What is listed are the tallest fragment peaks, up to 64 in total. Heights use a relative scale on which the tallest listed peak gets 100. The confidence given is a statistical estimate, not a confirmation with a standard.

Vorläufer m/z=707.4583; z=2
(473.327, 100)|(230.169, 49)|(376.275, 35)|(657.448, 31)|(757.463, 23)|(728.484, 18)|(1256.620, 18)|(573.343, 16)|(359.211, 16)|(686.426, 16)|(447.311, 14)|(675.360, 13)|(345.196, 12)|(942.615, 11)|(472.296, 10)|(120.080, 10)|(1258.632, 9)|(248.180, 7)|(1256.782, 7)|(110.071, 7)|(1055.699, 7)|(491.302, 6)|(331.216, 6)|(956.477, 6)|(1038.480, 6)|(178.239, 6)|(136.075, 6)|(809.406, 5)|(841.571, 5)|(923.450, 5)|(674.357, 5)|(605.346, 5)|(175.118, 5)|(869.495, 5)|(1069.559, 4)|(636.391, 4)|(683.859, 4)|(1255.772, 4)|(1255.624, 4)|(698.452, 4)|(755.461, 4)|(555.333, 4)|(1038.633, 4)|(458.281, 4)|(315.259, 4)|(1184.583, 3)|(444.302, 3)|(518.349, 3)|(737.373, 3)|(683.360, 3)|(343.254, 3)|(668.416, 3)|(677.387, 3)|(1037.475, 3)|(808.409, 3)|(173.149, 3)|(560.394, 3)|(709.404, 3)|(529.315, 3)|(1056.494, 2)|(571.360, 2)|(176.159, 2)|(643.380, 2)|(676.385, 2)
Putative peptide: (+229.16)-EITIAPLAK(+229.16) [99%]
Molecular formula: C60[13C]8H118N12[15N]2O17 | Bonds covered: 8 of 8 | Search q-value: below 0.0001 | From protein: DENN domain containing 10 (DENND10, A0ABI7WSL8) | Position in protein: 292-300 | Taxon: Felis catus
Marked peaks:
tag ion 230.169
a1 331.216
b1 359.211
y1 376.275
a2 444.302
y2 447.311
b2 472.296
b3-H2O 555.333
y3 560.394
b3 573.343
y4 657.448
b4-H2O 668.416
b4 686.426
precursor-H2O^2 698.452
y5 728.484
b5 757.463
y6 841.571
y7 942.615
b8 1038.633
y8 1055.699
Probably mixed in: (+229.16)-DIFAMDDK(+229.16) (2+), giving b2 458.281, y2 491.302, b3 605.346, b4 676.385, y4 737.373, y5 808.409, b7 1037.475

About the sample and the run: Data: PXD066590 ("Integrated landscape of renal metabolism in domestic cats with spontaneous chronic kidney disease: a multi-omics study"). This sample is of Felis catus origin. Sample conditions: material: kidney cortex. The protease here was trypsin. MS/MS acquired on Orbitrap Fusion Lumos.